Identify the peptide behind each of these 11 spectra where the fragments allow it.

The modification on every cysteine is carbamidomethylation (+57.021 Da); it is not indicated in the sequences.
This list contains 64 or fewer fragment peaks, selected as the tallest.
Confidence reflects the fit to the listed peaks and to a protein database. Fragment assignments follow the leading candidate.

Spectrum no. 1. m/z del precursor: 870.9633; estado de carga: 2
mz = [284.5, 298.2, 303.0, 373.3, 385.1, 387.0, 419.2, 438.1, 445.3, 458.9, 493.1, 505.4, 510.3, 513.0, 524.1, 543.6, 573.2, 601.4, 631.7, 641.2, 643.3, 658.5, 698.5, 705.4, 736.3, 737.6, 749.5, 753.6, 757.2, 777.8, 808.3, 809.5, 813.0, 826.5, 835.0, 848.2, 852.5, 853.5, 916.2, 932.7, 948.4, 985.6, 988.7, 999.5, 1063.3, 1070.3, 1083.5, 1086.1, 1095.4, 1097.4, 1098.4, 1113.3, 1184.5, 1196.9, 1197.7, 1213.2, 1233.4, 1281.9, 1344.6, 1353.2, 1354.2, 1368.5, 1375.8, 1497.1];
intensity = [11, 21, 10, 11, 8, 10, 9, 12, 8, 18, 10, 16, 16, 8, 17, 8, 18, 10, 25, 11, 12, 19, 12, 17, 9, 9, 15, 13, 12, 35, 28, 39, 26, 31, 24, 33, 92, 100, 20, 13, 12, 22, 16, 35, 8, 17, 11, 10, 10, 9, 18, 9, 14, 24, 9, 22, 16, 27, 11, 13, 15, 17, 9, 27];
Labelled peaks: none made
What it could be: none found

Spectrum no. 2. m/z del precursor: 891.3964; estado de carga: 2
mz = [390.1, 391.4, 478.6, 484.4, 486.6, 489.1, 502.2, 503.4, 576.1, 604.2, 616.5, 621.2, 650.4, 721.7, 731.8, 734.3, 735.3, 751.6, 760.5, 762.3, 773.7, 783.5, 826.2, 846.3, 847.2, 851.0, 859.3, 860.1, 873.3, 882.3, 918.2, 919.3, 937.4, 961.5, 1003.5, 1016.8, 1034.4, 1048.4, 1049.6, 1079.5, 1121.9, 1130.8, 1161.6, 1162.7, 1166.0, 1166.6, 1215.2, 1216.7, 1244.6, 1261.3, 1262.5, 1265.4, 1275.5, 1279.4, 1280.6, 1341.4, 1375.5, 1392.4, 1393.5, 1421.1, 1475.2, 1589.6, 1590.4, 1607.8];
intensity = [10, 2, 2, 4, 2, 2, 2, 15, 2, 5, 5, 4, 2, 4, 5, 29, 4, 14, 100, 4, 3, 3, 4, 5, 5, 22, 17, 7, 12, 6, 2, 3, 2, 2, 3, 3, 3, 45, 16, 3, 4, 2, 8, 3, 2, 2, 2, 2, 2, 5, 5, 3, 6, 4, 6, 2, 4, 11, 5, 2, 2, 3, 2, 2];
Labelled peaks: 1048.4 is y8 | 734.3 is b6 | 503.4 is y4 | 1392.4 is b11 | 390.1 is y3 | 1161.6 is y9 | 1275.5 is y10 | 846.3 is y7 | 616.5 is y5 | 1262.5 is b10-NH3 | 604.2 is b5-NH3 | 1393.5 is b11 iso1 | 735.3 is b6 iso1 | 621.2 is b5 | 1375.5 is b11-NH3 | 1279.4 is b10 | 1034.4 is b8-NH3 | 1162.7 is y9 iso1 | 1589.6 is b13-H2O | 919.3 is b7-NH3 | 918.2 is b7-H2O | 489.1 is b4-H2O
What it could be:
  MDPM(+31.99)NIW(+15.99)DDIITNR [0.90]

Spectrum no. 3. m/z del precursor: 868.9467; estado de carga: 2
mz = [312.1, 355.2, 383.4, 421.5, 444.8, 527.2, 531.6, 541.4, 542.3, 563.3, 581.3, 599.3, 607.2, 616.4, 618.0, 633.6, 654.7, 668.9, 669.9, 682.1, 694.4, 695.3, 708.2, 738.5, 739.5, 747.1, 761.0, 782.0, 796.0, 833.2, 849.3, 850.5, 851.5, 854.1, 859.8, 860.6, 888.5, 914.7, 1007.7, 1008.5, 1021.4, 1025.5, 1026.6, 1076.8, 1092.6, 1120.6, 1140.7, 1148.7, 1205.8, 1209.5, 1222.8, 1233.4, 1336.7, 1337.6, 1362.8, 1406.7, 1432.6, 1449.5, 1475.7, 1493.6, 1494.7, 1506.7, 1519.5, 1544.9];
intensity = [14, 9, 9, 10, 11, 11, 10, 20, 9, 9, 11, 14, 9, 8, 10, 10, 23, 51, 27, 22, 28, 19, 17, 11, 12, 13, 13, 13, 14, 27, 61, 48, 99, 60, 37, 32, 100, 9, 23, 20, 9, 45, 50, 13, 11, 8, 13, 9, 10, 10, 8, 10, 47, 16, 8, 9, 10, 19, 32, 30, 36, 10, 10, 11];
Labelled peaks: 888.5 is y8 | 849.3 is b8 | 668.9 is y12(2+) | 1336.7 is y12 | 1025.5 is y9 | 859.8 is prec-H2O(2+) | 1494.7 is y14 | 1475.7 is b14-H2O | 1493.6 is b14 | 694.4 is b7-H2O | 541.4 is y5 | 1337.6 is y12 iso1 | 796.0 is b15(2+) | 599.3 is b6 | 312.1 is b3-H2O | 581.3 is b6-H2O | 444.8 is y8(2+) | 542.3 is y5 iso1 | 1406.7 is b13 | 1222.8 is y11-NH3 | 1120.6 is y10-H2O
What it could be:
  (+26.02)-SESAPTLHPYSPLSPK [0.65]
  none of these [0.35]

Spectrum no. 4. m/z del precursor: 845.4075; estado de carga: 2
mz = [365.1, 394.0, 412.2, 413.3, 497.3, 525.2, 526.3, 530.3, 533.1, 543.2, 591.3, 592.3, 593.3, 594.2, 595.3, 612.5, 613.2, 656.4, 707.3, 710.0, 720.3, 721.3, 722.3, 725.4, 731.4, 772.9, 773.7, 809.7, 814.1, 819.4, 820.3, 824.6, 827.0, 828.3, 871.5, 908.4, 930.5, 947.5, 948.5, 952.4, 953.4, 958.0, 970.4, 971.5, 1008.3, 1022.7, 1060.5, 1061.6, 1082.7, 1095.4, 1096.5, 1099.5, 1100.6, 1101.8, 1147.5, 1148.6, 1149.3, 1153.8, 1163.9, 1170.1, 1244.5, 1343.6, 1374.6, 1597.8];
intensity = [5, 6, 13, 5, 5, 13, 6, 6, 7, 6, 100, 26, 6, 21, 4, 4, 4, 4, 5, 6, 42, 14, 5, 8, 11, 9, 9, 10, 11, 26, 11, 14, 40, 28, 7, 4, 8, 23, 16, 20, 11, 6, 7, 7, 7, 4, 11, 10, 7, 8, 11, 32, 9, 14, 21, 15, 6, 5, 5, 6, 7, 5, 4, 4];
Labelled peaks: 591.3 is y4 | 720.3 is y5 | 1099.5 is b11 | 592.3 is y4 iso1 | 819.4 is y6 | 947.5 is y7 | 1147.5 is y9 | 952.4 is b10-H2O | 948.5 is y7 iso1 | 1148.6 is y9 iso1 | 721.3 is y5 iso1 | 525.2 is b6-H2O | 412.2 is b5-H2O | 953.4 is b10-H2O iso1 | 820.3 is y6 iso1 | 1060.5 is y8 | 1100.6 is b11 iso1 | 725.4 is b8-H2O | 930.5 is y7-NH3 | 970.4 is b10 | 871.5 is b9 | 543.2 is b6 | 365.1 is y2 | 413.3 is b5-H2O iso1 | 613.2 is b7-NH3 | 1374.6 is y12
What it could be:
  EGEGGLSLQVEPEW(+3.99)R [0.85]
  none of these [0.15]

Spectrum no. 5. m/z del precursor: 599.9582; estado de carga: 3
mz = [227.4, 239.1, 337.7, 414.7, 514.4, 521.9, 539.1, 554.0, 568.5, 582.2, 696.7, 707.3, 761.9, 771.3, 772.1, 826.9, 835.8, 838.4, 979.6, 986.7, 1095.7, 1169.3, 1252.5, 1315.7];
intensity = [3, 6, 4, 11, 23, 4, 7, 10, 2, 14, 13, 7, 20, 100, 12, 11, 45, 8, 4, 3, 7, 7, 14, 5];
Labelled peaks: 771.3 is y14(2+) | 835.8 is y15(2+) | 761.9 is b14(2+) | 414.7 is y7(2+) | 554.0 is b10(2+) | 239.1 is b2-H2O | 1315.7 is y12
What it could be:
  KKPEEE(+14.02)GSAHQDTAEK [0.35]
  KKPEE(+14.02)EGSAHQDTAEK [0.30]
  KKPE(+14.02)EEGSAHQDTAEK [0.20]

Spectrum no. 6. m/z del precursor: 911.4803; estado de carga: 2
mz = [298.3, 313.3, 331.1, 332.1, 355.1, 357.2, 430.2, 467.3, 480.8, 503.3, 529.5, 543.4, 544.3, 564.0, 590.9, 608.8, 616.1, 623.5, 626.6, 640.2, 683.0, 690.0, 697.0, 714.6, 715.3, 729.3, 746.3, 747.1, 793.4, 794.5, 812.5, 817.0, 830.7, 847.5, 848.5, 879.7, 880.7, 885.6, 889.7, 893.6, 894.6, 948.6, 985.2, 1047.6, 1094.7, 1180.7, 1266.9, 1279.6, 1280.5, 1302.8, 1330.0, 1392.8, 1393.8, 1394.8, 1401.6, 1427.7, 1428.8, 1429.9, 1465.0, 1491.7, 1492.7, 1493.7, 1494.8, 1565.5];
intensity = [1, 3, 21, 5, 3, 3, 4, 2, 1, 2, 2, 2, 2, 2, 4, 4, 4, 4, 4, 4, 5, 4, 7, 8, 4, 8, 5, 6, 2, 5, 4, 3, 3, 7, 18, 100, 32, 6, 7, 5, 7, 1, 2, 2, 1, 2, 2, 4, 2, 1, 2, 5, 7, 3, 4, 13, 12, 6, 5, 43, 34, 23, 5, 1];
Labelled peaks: none made
What it could be: unassigned

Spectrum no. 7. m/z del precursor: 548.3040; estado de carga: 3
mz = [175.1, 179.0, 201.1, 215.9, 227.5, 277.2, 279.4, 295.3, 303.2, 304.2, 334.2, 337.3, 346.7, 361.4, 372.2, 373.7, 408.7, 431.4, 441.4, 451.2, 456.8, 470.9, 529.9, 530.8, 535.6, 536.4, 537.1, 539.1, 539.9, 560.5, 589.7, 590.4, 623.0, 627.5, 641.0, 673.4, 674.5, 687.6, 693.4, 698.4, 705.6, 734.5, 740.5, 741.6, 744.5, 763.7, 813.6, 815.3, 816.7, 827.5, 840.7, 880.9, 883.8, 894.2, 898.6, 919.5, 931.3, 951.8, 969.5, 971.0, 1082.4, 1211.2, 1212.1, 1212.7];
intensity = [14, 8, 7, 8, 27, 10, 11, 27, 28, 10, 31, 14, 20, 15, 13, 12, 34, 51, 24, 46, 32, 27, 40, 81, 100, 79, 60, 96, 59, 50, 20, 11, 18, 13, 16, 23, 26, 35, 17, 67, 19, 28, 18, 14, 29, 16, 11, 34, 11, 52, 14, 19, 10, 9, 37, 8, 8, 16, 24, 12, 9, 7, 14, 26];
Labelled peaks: 698.4 is b6 | 827.5 is b7 | 431.4 is y3 | 560.5 is y4 | 898.6 is b8 | 815.3 is y7 | 408.7 is y7(2+) | 744.5 is y6 | 734.5 is b13(2+) | 303.2 is y2 | 969.5 is b9 | 673.4 is y5 | 337.3 is y5(2+) | 175.1 is y1
What it could be:
  ERLAEVEAALEKQR at M+1 [0.99]

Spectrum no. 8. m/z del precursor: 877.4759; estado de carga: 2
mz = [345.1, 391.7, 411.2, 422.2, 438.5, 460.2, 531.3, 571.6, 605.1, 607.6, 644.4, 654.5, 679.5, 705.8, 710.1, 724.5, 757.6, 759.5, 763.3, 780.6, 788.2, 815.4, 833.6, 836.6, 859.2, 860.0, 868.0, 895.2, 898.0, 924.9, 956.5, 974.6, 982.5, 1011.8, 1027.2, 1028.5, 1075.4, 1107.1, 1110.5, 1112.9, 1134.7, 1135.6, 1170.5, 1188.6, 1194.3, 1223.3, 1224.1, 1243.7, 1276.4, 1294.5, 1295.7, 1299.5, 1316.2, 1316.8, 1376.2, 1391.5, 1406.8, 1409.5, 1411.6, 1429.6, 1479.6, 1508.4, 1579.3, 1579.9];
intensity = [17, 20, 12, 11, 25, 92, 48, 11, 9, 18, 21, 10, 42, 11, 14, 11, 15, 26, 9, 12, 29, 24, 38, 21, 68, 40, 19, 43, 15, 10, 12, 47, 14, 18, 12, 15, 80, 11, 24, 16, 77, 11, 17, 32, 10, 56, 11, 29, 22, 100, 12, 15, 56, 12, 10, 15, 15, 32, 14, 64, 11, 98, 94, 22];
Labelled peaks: 1294.5 is b12 | 460.2 is y4 | 1075.4 is y10 | 859.2 is y8 | 1429.6 is y13 | 1223.3 is b11 | 531.3 is y5 | 974.6 is y9 | 895.2 is b8 | 679.5 is b6 | 1188.6 is y11 | 1409.5 is b13 | 1110.5 is b10 | 644.4 is y6 | 345.1 is y3 | 1170.5 is y11-H2O | 1391.5 is b13-H2O | 1299.5 is y12-NH3 | 1411.6 is y13-H2O | 982.5 is b9 | 1295.7 is b12 iso1 | 763.3 is b7-NH3
What it could be:
  (+26.02)-NALLQLTDSQIADVAR [0.90]

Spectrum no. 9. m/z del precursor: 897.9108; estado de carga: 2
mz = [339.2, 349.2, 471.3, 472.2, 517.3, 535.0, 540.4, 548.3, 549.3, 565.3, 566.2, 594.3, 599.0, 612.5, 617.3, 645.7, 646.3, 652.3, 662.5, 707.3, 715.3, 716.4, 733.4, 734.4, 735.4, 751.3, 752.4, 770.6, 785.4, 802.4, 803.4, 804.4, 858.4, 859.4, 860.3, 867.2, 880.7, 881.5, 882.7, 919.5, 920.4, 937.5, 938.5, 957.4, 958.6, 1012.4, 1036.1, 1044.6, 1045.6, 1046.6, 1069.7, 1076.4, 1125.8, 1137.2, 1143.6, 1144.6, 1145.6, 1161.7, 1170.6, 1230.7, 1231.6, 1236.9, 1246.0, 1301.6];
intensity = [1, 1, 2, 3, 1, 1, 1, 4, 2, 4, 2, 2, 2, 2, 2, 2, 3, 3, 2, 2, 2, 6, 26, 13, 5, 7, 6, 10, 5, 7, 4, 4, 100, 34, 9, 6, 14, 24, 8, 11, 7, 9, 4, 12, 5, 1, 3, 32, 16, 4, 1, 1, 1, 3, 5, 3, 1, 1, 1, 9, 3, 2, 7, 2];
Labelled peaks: 858.4 is y8 | 859.4 is y8 iso1 | 1044.6 is y10 | 733.4 is b7-H2O | 1045.6 is y10 iso1 | 734.4 is b7-H2O iso1 | 957.4 is y9 | 919.5 is b9-H2O | 937.5 is b9 | 1230.7 is y12 | 751.3 is b7 | 958.6 is y9 iso1 | 1143.6 is y11 | 548.3 is b5-NH3 | 565.3 is b5 | 938.5 is b9 iso1 | 646.3 is y6 | 1231.6 is y12 iso1 | 1144.6 is y11 iso1 | 652.3 is b6 | 472.2 is y4 | 549.3 is b5-NH3 iso1 | 566.2 is b5 iso1
What it could be:
  TDYNASVSVPDSSGPE(+14.02)R [0.85]
  none of these [0.15]

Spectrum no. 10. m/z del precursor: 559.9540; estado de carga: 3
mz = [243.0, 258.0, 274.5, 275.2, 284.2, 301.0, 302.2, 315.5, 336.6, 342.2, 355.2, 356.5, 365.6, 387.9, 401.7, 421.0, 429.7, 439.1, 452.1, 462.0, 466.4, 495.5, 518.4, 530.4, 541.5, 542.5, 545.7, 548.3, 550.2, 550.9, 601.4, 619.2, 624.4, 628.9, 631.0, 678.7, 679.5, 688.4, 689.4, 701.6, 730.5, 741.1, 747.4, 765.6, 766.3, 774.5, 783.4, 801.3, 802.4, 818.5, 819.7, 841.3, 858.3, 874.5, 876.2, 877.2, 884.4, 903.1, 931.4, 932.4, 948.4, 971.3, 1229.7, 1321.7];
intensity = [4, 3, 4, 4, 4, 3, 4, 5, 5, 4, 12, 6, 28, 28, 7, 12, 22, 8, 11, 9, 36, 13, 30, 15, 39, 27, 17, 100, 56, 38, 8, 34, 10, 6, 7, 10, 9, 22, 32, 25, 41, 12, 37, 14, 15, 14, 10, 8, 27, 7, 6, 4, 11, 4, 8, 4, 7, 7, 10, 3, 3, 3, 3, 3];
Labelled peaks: 550.9 is y9-H2O(2+) | 747.4 is y6 | 466.4 is b7(2+) | 619.2 is y5 | 689.4 is b5 | 518.4 is y4 | 802.4 is b6 | 429.7 is y7-H2O(2+) | 688.4 is y11(2+) | 530.4 is b8(2+) | 766.3 is b12(2+) | 495.5 is y8(2+) | 355.2 is y3 | 931.4 is b7 | 624.4 is y10(2+) | 876.2 is y7 | 601.4 is y5-H2O | 401.7 is b6(2+) | 275.2 is a2 | 877.2 is y7 iso1 | 1229.7 is y10-H2O | 932.4 is b7 iso1
What it could be:
  (+26.02)-LYKEELEQTYHAK [0.85]
  none of these [0.15]

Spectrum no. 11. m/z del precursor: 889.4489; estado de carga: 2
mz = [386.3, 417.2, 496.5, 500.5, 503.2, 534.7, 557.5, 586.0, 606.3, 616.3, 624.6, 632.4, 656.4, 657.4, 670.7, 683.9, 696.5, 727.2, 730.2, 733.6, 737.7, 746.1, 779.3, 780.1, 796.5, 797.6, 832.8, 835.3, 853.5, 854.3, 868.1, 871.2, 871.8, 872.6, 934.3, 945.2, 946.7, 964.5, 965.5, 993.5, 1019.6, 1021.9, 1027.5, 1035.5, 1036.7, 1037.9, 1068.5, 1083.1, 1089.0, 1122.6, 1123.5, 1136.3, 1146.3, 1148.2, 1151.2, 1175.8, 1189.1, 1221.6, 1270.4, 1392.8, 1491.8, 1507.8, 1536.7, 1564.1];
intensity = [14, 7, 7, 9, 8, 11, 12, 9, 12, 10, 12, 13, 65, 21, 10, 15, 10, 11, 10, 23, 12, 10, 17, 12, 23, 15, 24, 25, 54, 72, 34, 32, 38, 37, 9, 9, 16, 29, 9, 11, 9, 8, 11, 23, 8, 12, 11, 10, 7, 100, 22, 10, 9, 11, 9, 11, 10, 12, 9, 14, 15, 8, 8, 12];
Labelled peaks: 1122.6 is y10 | 656.4 is b6 | 964.5 is y8 | 796.5 is b8-H2O | 1035.5 is y9 | 733.6 is y6 | 1123.5 is y10 iso1 | 657.4 is b6 iso1 | 797.6 is b8-H2O iso1 | 1491.8 is y14 | 386.3 is b3 | 1392.8 is y13 | 632.4 is y5 | 1221.6 is y11 | 1027.5 is b10-H2O | 965.5 is y8 iso1 | 417.2 is y3
What it could be:
  (+26.02)-IFVGNVSAACTSQELR [0.85]
  none of these [0.15]

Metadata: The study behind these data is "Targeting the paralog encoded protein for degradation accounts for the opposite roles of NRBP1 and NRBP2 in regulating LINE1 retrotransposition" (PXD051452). Sample: Homo sapiens. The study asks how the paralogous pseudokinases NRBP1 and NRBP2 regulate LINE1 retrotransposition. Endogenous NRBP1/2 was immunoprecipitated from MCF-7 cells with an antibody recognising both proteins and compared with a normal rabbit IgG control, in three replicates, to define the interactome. The digest was prepared with trypsin. Fragment tolerance: 0.5 m/z.